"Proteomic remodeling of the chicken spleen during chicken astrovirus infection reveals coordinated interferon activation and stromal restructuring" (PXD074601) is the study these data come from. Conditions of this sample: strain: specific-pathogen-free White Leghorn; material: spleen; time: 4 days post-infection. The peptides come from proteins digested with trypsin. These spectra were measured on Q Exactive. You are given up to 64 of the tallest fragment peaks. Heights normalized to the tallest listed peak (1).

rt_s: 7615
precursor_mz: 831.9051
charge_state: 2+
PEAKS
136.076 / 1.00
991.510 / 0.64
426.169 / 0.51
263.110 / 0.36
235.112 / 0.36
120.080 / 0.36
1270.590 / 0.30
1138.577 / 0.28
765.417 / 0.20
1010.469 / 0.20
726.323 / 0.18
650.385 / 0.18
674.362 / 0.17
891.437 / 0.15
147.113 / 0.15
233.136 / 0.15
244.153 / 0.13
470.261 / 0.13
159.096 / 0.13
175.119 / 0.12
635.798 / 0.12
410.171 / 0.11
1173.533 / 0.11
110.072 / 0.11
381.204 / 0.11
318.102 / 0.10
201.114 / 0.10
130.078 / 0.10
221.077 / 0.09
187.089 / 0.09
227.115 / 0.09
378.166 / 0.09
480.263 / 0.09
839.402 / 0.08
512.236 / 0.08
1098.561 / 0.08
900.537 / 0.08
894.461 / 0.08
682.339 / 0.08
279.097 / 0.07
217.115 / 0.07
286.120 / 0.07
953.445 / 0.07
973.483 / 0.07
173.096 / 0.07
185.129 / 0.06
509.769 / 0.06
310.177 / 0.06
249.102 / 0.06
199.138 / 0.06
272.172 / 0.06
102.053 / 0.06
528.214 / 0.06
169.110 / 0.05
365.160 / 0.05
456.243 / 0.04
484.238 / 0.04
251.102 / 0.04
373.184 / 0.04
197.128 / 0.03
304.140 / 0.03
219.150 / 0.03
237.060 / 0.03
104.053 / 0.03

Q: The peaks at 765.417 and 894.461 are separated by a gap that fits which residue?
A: A difference of 129.044 is observed; it matches glutamate (E), residue mass 129.043.

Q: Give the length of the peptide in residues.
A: 14 residues long.

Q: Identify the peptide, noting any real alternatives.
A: FDYVFPEN[Deamidated]GLVAYK
Probability: 99%

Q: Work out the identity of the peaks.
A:
Imm-F	120.080
Imm-Y	136.076
y1	147.113
a2	235.112
internal DY-CO	251.102
internal DY	279.097
y2	310.177
internal DYV	378.166
b3	426.169
internal PEN[Deamidated]GL	512.236
y6	650.385
y7	765.417
y8	894.461
y9	991.510
y10	1138.577

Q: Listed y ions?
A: y1, y2, y6, y7, y8, y9 and y10.

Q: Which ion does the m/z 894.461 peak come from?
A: Ion: y8. m/z: 894.461. Corresponds to the last 8 residues (ENGLVAYK), charge 1+.

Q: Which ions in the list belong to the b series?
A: b3.